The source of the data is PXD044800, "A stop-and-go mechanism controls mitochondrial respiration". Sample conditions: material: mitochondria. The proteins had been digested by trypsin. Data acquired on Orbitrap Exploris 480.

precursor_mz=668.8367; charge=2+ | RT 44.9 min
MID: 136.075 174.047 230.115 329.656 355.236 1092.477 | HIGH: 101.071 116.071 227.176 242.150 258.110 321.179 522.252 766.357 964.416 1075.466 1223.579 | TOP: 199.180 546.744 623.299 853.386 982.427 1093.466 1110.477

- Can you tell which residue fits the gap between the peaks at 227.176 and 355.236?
  The residue matching the gap of 128.060 is glutamine (Q), residue mass 128.059.

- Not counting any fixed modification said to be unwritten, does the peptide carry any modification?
  Yes, it carries methylation on E6.

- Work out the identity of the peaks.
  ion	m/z
y(3)	321.179
y(5)	522.252
y(6)	623.299
y(7)	766.357
y(8)	853.386
y(9)	982.427
y(10)	1110.477
y(11)	1223.579
b(2)	227.176
b(3)	355.236
y(9)-H2O	964.416
y(10)-H2O	1092.477
y(10)-NH3	1093.466
y(10)-H2O^2+	546.744
a(2)	199.180
int QE-CO	230.115
int LQ	242.150
int QE	258.110
Imm-Q	101.071

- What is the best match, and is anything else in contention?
  ILQESE(me)TSNSSK
Reliability: 0.90